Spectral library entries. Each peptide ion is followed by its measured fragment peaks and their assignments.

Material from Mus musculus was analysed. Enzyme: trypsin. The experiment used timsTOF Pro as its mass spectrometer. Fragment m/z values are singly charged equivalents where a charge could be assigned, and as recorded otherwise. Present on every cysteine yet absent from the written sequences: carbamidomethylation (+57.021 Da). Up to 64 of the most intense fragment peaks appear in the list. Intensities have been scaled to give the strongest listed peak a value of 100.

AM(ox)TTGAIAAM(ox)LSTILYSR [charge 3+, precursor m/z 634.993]
  [1268.674:100]
  [839.459:96] "y7"
  [752.429:68] "y6"
  [538.298:45] "y4"
  [733.354:43] "b8"
  [952.543:41] "y8"
  [651.379:37] "y5"
  [662.315:28] "b7"
  [549.232:27] "b6"
  [952.429:20]
  [425.215:18] "y3"
  [568.308:16]
  [636.838:16]
  [803.438:15]
  [644.304:15] "b7-H2O"
  [1241.690:15]
  [804.396:14] "b9"
  [586.315:12]
  [3403.281:12]
  [531.221:11] "b6-H2O"
  [521.240:11] "a6"
  [715.345:11] "b8-H2O"
  [1252.645:10]
  [786.405:10]
  [261.128:10] "int. M(ox)L"
  [622.824:9]
  [2088.073:8]
  [1731.934:8]
  [608.782:8]
  [705.360:8] "a8"
  [1061.515:7]
  [951.426:7] "b10"
  [1107.624:7]
  [1035.583:7] "y9-CH4SO"
  [593.281:7]
  [697.324:7]
  [1241.650:7] "y11"
  [1055.532:6]
  [504.779:6]
  [1224.731:6]
  [1099.581:6] "y9"
  [969.457:6]
  [1645.866:6]
  [962.531:6]
  [541.284:6] "y9-H2O++"
  [874.507:6]
  [654.388:6]
  [664.399:6]
  [1864.037:6]
  [534.287:5]
  [1520.833:5]
  [471.225:5]
  [537.276:5]
  [947.491:5]
  [665.327:5]
  [390.183:5]
  [855.412:5]
  [740.389:5] "b9-CH4SO"
  [813.443:5]
  [768.424:5]
  [1223.638:5] "y11-H2O"
  [1178.662:5]
  [368.187:5]
  [1045.038:5]
How sure: firm, 99%

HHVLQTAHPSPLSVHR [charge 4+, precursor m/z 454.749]
  [921.452:100]
  [1164.572:85]
  [904.428:39]
  [1345.658:30]
  [1235.611:29]
  [1077.540:28]
  [498.278:19] "y4"
  [709.372:17]
  [892.499:15] "y8"
  [795.406:14]
  [807.370:12]
  [787.418:12] "b7"
  [374.190:11] "b3"
  [356.180:10] "b3-H2O"
  [737.383:10]
  [1090.550:10] "b10-H2O"
  [908.477:10]
  [1108.560:10] "b10"
  [611.360:9] "y5"
  [1020.521:9]
  [443.221:9]
  [747.342:9]
  [553.274:8]
  [481.257:7] "y4-NH3"
  [692.347:7]
  [324.165:6]
  [709.414:6]
  [406.203:6]
  [1147.571:6]
  [397.220:5]
  [352.160:5]
  [343.206:5]
  [765.349:5]
  [971.508:5]
  [879.424:5]
  [488.278:5]
  [708.418:5] "y6"
  [480.267:4] "y4-H2O"
  [795.441:4] "y7"
  [1023.527:4]
  [593.338:4]
  [411.246:4] "y3"
  [448.744:4]
  [698.373:4] "b6-H2O"
  [873.407:4]
  [1853.980:3]
  [295.153:3] "y2-NH3"
  [1159.642:3]
  [309.118:3]
  [308.157:3]
  [350.218:3]
  [425.216:3]
  [625.260:3]
  [574.368:3]
  [1156.552:3]
  [359.149:3]
  [431.210:3]
  [503.261:3]
  [925.485:3]
  [759.427:3] "a7"
  [1218.587:3]
  [921.440:3]
  [1134.587:3]
  [667.344:3]
How sure: firm, 99%

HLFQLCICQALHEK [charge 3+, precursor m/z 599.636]
  [639.360:100] "b5"
  [885.422:100] "y7"
  [526.277:97] "b4"
  [1796.890:86] "parent"
  [799.390:70] "b6"
  [597.334:58] "y5"
  [708.377:56]
  [725.392:50] "y6"
  [998.506:30] "y8"
  [912.475:22] "b7"
  [413.213:20] "y3"
  [611.365:17] "a5"
  [415.244:16]
  [1546.743:16] "y12"
  [1158.537:16] "y9"
  [868.397:14] "y7-NH3"
  [771.393:13] "a6"
  [1271.613:11]
  [251.149:10] "b2"
  [759.397:10]
  [398.218:10] "b3"
  [1295.755:9]
  [451.229:9] "int. ALHE"
  [1659.842:8] "y13"
  [562.272:8]
  [707.377:8] "y6-H2O"
  [821.471:7]
  [263.640:7] "b4++"
  [491.246:7] "y8-NH3++"
  [1401.684:7]
  [1161.545:7]
  [1780.934:6]
  [593.982:6]
  [610.273:6]
  [389.215:6] "int. LFQ"
  [1017.526:6]
  [1499.848:6]
  [1243.656:5]
  [850.384:5]
  [1189.445:5]
  [276.154:5] "y2"
  [578.309:5]
  [473.214:5] "int. ICQA"
  [740.327:5]
  [1458.815:5]
  [1950.020:5]
  [802.441:5]
  [739.319:5]
  [764.063:5]
  [884.477:4] "a7"
  [1618.788:4]
  [656.386:4]
  [643.329:4]
  [691.831:4] "y11-NH3++"
  [223.155:4] "a2"
  [1156.566:4]
  [564.269:4]
  [1217.668:4]
  [1445.802:4]
  [1521.747:4] "b12"
  [1384.685:4] "b11"
  [621.340:4]
  [1202.664:4]
  [1696.925:4]
How sure: firm, 99%